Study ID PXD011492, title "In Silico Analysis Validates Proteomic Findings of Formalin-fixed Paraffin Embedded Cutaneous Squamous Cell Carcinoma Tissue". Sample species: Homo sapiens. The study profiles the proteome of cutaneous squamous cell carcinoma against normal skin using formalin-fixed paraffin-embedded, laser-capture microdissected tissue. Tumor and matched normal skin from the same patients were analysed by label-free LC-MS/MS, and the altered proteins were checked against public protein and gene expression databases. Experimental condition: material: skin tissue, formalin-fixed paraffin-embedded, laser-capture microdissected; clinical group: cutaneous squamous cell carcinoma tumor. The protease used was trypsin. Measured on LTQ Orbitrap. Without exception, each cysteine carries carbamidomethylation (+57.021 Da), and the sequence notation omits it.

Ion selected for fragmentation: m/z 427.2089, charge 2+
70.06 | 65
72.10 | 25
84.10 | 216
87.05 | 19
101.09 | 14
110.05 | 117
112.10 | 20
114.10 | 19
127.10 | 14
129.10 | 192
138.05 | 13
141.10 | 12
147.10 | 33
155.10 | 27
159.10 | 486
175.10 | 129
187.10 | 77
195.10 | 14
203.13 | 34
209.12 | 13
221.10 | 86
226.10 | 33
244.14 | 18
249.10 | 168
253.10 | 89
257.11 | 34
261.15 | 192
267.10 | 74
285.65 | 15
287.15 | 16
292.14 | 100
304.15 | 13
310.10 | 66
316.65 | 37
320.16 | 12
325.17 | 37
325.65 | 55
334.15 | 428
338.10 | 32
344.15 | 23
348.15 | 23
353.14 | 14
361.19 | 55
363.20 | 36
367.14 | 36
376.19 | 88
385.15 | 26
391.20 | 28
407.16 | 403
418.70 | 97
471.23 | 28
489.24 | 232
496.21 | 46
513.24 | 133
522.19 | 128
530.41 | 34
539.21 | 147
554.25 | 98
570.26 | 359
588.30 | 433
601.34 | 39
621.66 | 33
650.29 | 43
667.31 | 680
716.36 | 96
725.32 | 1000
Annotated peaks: 667.31 is y_6, 570.26 is y_5, 261.15 is y_2, 129.10 is y_1-H2O, 513.24 is y_4, 292.14 is internal-PGH, 418.70 is parent-NH3++, 376.19 is y_3, 187.10 is b_2, 325.65 is y_6-NH3++, 496.21 is y_4-NH3, 650.29 is y_6-NH3
First choice: SVPGHDNK - 99%
Precursor mass error: -6.7 ppm
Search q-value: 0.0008
From protein: Interleukin-18 (IL18, Q14116)
Residues: 141-148
Precursor neutral mass: 852.403 Da
Residues the ladder does not order: S1-V2, N7-K8